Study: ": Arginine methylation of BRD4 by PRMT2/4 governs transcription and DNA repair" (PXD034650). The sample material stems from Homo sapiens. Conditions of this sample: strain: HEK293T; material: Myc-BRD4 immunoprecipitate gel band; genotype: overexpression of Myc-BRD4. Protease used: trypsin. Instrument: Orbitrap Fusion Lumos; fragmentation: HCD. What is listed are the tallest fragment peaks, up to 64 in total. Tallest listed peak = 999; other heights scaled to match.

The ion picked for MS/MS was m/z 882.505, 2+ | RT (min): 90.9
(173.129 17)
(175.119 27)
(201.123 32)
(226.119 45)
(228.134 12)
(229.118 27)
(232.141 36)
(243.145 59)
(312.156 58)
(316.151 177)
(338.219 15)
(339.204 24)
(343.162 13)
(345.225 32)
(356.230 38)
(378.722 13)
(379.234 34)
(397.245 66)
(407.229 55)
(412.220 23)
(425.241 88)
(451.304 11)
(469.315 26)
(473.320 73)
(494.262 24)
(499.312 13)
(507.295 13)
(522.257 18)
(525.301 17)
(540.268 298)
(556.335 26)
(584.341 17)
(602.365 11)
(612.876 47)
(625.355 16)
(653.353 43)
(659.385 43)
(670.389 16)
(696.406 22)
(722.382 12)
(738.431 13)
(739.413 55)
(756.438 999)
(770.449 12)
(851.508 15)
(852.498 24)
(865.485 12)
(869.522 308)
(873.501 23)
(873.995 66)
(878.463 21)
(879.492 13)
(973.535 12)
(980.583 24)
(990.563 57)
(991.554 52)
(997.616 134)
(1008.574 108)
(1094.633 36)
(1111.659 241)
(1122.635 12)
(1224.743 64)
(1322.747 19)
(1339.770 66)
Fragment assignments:
y1: 175.119
y2: 232.141
y3: 345.225
y4: 473.320
y5: 602.365
y6: 659.385
y7: 756.438
y8: 869.522
y9: 997.616
y9²⁺: 499.312
y10: 1111.659
y10²⁺: 556.335
y11: 1224.743
y11²⁺: 612.876
y12: 1339.770
y12²⁺: 670.389
y14²⁺: 770.449
b3: 312.156
b4: 425.241
b5: 540.268
b6: 653.353
b9: 1008.574
y7-H2O: 738.431
y7-NH3: 739.413
y8-H2O: 851.508
y8-NH3: 852.498
y9-NH3: 980.583
y10-NH3: 1094.633
y12-NH3: 1322.747
b4-H2O: 407.229
b5-H2O: 522.257
b8-NH3: 878.463
b9-H2O: 990.563
b9-NH3: 991.554
a4: 397.245
a6: 625.355
parent-H2O²⁺: 873.501
parent-NH3²⁺: 873.995
internal LS-CO: 173.129
internal LS: 201.123
internal IN: 228.134
internal LD: 229.118
internal NK: 243.145
internal SLD: 316.151
internal DIN: 343.162
internal INK: 356.230
internal PGEK: 412.220
internal INKL: 469.315
internal PGEKL: 525.301
Call: (pyro)-QLSLDINKLPGEKLGR (confidence 0.99)
Chemical formula: C78H134N22O24
Matched intensity: 93%
Backbone bonds with an ion: 14 of 15
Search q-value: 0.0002
Neutral mass: 1762.995 Da